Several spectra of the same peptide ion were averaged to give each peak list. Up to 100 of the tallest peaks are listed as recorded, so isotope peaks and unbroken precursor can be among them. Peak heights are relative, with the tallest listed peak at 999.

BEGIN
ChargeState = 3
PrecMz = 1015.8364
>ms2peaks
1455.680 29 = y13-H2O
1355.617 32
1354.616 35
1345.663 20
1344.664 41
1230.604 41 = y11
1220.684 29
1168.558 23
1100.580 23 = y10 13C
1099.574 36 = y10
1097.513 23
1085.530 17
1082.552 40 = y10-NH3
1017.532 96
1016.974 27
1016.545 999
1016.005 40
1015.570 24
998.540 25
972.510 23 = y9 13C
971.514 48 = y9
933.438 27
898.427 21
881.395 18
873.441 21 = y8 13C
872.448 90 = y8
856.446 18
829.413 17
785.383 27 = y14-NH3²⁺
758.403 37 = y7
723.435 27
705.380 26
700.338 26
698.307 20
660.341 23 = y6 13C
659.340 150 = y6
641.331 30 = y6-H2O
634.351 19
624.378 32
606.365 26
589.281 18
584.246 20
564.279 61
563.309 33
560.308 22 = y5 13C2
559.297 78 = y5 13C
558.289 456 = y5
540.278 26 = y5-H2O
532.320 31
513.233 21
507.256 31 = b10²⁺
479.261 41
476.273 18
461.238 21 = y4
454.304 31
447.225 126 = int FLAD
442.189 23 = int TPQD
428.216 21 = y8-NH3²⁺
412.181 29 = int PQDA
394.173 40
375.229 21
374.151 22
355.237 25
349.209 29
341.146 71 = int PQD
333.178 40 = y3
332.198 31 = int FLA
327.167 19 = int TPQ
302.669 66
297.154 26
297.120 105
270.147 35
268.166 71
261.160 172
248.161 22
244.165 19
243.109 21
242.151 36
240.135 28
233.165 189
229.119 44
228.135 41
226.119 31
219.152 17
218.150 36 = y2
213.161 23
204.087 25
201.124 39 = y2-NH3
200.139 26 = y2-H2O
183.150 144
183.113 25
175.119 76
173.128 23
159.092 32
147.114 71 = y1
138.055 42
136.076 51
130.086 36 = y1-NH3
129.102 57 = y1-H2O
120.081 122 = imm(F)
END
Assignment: VPSGN[+0.9840]SSQVRFLADIQN[+0.9840]MQVNVTPQDAK, fairly confident, 90%
Calculated monoisotopic mass: 3044.4873 Da; Source protein: Flagellar P-ring protein (flgI, P0A6S3); Protein positions: 225-252; Organism: Escherichia coli; Stretches of unproven order: V1-R10, F11-N17

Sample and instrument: The specimen is from Escherichia coli. Ions fragmented via HCD.